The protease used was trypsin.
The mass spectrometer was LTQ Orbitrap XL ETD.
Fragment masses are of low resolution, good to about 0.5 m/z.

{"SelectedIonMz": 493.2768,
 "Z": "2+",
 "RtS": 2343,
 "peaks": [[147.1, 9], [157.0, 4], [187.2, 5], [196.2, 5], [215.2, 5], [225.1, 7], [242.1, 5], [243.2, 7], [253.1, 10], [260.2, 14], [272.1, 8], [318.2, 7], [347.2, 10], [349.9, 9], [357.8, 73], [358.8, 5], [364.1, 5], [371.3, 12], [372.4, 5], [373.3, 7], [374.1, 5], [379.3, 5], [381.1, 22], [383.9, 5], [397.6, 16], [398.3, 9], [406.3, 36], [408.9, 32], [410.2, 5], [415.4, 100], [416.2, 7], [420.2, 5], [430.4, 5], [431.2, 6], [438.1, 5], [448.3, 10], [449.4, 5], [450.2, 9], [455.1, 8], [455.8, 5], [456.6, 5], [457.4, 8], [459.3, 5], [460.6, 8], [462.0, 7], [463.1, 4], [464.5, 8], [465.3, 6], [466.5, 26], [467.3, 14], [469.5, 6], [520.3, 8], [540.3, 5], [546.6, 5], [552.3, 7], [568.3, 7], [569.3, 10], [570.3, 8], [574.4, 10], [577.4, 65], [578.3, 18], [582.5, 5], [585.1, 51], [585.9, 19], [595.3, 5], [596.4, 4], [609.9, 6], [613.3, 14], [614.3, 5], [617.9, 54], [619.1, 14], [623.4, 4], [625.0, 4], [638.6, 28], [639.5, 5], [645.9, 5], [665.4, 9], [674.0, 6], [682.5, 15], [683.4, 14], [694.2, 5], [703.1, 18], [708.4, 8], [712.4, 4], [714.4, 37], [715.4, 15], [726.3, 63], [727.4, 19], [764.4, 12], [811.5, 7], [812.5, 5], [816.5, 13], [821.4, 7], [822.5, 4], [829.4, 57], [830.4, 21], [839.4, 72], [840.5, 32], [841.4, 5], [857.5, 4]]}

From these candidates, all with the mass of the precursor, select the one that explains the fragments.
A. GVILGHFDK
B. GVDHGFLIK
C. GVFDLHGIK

B - GVDHGFLIK. b and y ions with a match: 11 for A, 19 for B and 11 for C.

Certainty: 99%
Ion assignments: 147.1 is y1, 157.0 is b2, 242.1 is y2-H2O, 243.2 is y2-NH3, 260.2 is y2, 272.1 is b3, 357.8 is y6^2, 373.3 is y3, 408.9 is b4, 415.4 is y7^2, 448.3 is b5-H2O, 520.3 is y4, 577.4 is y5, 578.3 is y5 13C, 613.3 is b6, 614.3 is b6 13C, 708.4 is b7-H2O, 714.4 is y6, 715.4 is y6 13C, 726.3 is b7, 727.4 is b7 13C, 821.4 is b8-H2O, 822.5 is b8-H2O 13C, 829.4 is y7, 830.4 is y7 13C, 839.4 is b8, 840.5 is b8 13C